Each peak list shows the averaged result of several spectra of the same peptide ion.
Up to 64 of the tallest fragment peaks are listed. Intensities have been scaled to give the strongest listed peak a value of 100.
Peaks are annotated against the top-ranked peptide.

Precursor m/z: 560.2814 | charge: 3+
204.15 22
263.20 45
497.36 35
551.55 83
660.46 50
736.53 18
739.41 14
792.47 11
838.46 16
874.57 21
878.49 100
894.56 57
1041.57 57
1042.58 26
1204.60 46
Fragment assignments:
m/z 204.15: y2
m/z 497.36: y5
m/z 660.46: y6
m/z 878.49: y8
m/z 1041.57: y9
m/z 1042.58: y9 isotope
m/z 1204.60: y10
Matches: {"IYVVYYSMYGHVGK": 0.90}
Modified residues: none | Elemental formula: C81H115N17O20S | Explained intensity: 56% | Order not shown by the fragments: I1-V4, S7-M8, G10-V12, G13-K14

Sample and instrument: The origin of the sample is Zea mays. Fragmentation = HCD. MS2 resolution: low (0.5 m/z tolerance).